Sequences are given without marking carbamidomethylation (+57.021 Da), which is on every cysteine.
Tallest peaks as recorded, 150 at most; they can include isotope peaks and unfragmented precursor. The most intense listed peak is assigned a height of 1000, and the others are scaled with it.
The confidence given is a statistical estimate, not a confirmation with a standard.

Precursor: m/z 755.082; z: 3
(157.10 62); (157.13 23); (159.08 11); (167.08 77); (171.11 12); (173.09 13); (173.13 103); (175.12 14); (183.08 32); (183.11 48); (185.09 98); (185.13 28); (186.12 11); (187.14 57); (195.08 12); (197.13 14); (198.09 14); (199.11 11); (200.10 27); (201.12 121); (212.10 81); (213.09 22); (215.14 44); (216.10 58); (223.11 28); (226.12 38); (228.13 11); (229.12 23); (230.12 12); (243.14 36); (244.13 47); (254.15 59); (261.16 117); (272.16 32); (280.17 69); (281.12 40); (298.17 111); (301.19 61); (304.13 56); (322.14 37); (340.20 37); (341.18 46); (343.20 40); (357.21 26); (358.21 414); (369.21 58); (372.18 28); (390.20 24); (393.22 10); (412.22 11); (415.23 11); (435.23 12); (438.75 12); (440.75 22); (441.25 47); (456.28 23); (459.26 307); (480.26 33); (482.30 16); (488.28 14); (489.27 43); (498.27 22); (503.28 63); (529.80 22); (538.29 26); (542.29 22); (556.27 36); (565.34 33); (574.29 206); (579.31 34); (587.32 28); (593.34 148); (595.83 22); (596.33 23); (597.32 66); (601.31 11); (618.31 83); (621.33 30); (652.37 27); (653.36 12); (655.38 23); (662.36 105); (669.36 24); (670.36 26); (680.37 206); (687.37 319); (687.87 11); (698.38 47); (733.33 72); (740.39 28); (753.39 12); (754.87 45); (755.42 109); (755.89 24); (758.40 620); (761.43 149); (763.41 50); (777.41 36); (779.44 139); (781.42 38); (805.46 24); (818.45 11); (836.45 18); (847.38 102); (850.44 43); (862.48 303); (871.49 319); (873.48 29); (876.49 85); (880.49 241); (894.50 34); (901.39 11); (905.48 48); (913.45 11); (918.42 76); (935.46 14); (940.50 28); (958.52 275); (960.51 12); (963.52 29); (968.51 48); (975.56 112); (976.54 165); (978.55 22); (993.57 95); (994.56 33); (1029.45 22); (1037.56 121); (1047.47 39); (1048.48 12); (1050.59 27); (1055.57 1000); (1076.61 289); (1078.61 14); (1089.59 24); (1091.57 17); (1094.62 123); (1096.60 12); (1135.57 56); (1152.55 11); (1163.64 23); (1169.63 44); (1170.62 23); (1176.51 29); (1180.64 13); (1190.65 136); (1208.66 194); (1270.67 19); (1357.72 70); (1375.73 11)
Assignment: VTAALHSVTLTNPSLALDTPNK
Match probability: 99%
Theoretical neutral mass: 2262.2220 Da
Share of listed intensity explained: 74%
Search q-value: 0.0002
Specificity: one end was not made by the enzyme
Order taken from the database: V1-T2, N21-K22
Peak assignments: internal PS-CO (157.10), internal AL-CO (157.13), internal PS-H2O (167.08), internal TP-CO (171.11), internal TA (173.09), a(2) (173.13), b(2)-H2O (183.11), internal PS (185.09), internal AL (185.13), internal TL-CO (187.14), internal TL-H2O (197.13), internal TN-H2O (198.09), internal TP (199.11), b(2) (201.12), internal NP (212.10), internal TL (215.14), internal TN (216.10), internal LD (229.12), y(2)-NH3 (244.13), b(3)-H2O (254.15), y(2) (261.16), b(3) (272.16), internal PSL-H2O (280.17), internal PSL (298.17), y(3)-H2O (340.20), y(3)-NH3 (341.18), b(4) (343.20), internal TAAL (357.21), y(3) (358.21), internal PSLA (369.21), internal AALH (393.22), internal NPSL (412.22), b(9)++ (440.75), y(4)-H2O (441.25), b(5) (456.28), y(4) (459.26), internal PSLAL (482.30), b(10)-H2O++ (488.28), y(5)-H2O (556.27), y(5) (574.29), b(6) (593.34), b(12)-H2O++ (595.83), b(12)-NH3++ (596.33), internal PSLALD (597.32), b(13)++ (653.36), b(7)-H2O (662.36), y(6)-H2O (669.36), b(7) (680.37), y(6) (687.37), y(7)-H2O (740.39), y(7) (758.40), b(8)-H2O (761.43), b(8) (779.44), b(9)-H2O (862.48), y(8) (871.49), b(9) (880.49), y(9) (958.52), b(10)-H2O (975.56), b(10) (993.57), y(10)-H2O (1037.56), y(10) (1055.57), b(11)-H2O (1076.61), b(11) (1094.62), b(12)-H2O (1190.65), b(12) (1208.66), y(12) (1270.67), b(14)-NH3 (1375.73)

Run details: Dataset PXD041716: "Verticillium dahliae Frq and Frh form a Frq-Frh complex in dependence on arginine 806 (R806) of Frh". Sample source (organism): Verticillium dahliae JR2. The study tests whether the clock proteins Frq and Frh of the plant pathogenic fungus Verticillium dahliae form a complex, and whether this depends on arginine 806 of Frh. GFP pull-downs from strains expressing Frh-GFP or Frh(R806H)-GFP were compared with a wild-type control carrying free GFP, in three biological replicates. Proteolysis was carried out with trypsin. The mass spectrometer was Q Exactive HF. These are deconvoluted peaks, so an ion of higher charge, the precursor included, can appear at its 1+ m/z.